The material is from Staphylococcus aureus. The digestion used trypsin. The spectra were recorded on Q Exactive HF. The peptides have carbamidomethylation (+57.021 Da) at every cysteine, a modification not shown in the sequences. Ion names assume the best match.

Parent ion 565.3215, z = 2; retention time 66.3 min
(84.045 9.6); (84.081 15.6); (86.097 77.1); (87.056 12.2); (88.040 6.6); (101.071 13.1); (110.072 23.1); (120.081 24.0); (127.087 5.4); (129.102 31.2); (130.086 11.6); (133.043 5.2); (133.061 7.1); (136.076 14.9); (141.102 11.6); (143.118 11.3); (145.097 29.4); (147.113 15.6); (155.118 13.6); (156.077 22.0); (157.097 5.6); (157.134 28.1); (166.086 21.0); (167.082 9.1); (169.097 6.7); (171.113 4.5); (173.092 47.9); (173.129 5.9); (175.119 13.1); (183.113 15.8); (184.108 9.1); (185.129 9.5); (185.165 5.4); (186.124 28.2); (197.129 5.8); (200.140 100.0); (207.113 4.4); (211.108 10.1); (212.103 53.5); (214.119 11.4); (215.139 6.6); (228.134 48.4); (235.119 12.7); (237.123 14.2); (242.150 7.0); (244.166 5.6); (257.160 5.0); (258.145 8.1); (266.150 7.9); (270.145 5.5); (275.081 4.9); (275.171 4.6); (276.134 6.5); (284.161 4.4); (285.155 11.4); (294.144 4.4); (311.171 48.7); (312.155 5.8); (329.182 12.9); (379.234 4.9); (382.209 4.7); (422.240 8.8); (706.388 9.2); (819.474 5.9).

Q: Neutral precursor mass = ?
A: 1128.628 Da, obtained as 2 × (m/z − 1.00728).

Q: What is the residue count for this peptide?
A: 10 amino acid residues.

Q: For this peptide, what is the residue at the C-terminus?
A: Lysine, written K.

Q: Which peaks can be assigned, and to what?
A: {"84.045": "imm Q-NH3", "84.081": "imm K-NH3", "86.097": "imm L/I", "87.056": "imm N", "101.071": "imm Q", "120.081": "imm F", "129.102": "y1-H2O", "130.086": "y1-NH3", "147.113": "y1", "184.108": "a2", "212.103": "b2", "257.160": "y2-H2O", "258.145": "y2-NH3", "275.171": "y2", "285.155": "GVQ internal", "294.144": "b3-NH3", "311.171": "b3", "422.240": "y3", "706.388": "y6", "819.474": "y7"}

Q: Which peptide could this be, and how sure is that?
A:
  PNVIGVQFQK (99%)